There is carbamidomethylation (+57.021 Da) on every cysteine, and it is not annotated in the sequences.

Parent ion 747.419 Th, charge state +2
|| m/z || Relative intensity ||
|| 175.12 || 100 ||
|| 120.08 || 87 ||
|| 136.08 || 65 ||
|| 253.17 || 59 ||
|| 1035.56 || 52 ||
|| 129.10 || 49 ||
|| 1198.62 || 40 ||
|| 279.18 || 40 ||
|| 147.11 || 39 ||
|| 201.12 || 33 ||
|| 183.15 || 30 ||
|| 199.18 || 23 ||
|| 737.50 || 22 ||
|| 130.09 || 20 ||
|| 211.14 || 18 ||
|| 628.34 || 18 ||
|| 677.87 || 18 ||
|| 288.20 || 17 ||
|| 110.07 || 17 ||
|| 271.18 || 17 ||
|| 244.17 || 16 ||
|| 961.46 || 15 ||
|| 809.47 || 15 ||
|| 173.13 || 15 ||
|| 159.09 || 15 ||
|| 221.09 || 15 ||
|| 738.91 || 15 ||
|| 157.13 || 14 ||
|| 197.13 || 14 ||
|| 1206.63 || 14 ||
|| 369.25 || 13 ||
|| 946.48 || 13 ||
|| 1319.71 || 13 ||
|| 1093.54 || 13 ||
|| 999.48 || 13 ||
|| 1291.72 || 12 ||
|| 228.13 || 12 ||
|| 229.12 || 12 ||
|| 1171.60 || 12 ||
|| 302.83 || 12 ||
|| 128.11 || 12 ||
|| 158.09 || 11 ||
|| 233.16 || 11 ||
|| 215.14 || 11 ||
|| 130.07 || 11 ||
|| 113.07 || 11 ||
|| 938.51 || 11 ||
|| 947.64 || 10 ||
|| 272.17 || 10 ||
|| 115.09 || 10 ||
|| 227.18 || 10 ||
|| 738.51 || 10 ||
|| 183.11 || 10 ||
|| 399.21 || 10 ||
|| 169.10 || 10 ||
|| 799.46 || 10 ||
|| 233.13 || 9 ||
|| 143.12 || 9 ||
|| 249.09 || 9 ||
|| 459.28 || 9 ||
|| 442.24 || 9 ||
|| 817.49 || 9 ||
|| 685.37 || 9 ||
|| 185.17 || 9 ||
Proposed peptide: (+26)-IRYPENFFLLR, fairly confident
Modified residues: an acetaldehyde adduct on the N-terminus | Calculated mass: 1492.8191 Da | Explained intensity: 48% | Cleavages seen: 9 of 10 | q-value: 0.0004 | Measured neutral mass: 1492.823 Da
Identified fragments: 120.08 (imm F); 136.08 (imm Y); 158.09 (y1-NH3); 175.12 (y1); 199.18 (internal LL-CO); 227.18 (internal LL); 271.18 (y2-NH3); 279.18 (b2-NH3); 288.20 (y2); 442.24 (b3-NH3); 459.28 (b3); 677.87 (y10(2+)); 685.37 (b5); 738.91 (precursor-NH3(2+)); 809.47 (y6); 938.51 (y7); 946.48 (b7); 1035.56 (y8); 1093.54 (b8); 1198.62 (y9); 1206.63 (b9); 1291.72 (a10); 1319.71 (b10)

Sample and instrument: The sample material stems from Mus musculus. Experimental condition: strain: C57BL/6; material: jejunum enterocytes. Protease for the digest: trypsin. Peptides were fragmented with HCD.